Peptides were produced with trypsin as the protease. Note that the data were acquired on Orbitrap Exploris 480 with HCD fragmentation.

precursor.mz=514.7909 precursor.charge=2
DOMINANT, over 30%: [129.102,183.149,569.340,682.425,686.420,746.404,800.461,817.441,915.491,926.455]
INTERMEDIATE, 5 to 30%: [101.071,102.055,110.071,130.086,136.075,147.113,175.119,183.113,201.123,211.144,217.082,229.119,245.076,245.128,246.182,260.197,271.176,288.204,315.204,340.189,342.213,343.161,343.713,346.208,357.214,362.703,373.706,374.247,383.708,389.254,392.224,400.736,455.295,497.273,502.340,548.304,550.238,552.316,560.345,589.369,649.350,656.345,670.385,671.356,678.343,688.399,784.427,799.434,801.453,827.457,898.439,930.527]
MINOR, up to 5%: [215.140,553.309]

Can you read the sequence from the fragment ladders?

Precursor at m/z 514.7909 and 2+, hence neutral mass 1027.567 Da.

The y ladder begins at 19.018 (water plus a proton) and is read from the C-terminus:
y1 175.119: +156.101 = R
y2 288.204: +113.085 = L/I
y3 389.254: +101.050 = T
y4 502.340: +113.086 = L/I
y5 589.369: +87.029 = S
y6 686.420: +97.051 = P
y7 800.461: +114.041 = N
y8 915.491: +115.030 = D
MH+ - last y ion: 113.08 = L/I

b ladder from the N-terminus, baseline proton = 1.007:
b2 229.119: +228.112 = perhaps D + L/I, or E + V, or M + P (order unknown)
b3 343.161: +114.042 = N

With a calculated mass of 1027.566 Da, LDNPSLTIR is the matched peptide. The masses do not tell L from I, so that choice is not read from the ladders.

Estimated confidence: near certain
Peak assignments:
- 175.119: y1
- 201.123: a2
- 229.119: b2
- 271.176: y2-NH3
- 288.204: y2
- 343.161: b3
- 343.713: y6++
- 389.254: y3
- 392.224: y7-NH3++
- 400.736: y7++
- 502.340: y4
- 589.369: y5
- 686.420: y6
- 800.461: y7
- 915.491: y8